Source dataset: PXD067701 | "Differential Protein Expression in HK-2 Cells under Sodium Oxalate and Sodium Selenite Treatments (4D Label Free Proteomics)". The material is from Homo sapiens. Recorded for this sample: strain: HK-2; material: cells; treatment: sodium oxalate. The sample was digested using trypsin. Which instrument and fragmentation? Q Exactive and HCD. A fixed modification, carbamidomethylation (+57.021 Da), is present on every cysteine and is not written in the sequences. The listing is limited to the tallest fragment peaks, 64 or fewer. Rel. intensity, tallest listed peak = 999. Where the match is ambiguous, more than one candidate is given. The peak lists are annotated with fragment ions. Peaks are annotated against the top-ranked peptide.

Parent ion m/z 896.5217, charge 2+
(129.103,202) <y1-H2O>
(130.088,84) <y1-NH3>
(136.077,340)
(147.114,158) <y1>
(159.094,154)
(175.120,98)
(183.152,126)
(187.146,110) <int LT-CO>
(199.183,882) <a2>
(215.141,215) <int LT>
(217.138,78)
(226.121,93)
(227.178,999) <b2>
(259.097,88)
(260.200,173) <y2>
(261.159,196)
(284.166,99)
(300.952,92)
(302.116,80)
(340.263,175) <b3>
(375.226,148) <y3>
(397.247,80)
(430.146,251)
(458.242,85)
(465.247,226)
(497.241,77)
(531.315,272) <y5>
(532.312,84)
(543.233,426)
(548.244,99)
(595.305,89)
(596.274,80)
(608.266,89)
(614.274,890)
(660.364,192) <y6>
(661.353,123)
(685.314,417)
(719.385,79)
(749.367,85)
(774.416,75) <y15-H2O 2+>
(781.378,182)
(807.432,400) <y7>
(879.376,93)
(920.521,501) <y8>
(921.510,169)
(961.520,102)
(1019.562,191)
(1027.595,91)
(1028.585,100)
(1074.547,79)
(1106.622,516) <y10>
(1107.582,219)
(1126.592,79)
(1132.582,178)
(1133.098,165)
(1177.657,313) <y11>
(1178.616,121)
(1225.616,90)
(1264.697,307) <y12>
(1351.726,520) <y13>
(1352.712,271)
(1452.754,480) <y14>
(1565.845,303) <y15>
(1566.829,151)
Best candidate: LILTSSASVIFEGVDIK (secure)
Share of listed intensity explained: 50% | Bonds covered: 13 of 16 | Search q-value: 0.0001 | Protein match: Sterol-4-alpha-carboxylate 3-dehydrogenase, decarboxylating (NSDHL, Q15738) | Protein's organism: Homo sapiens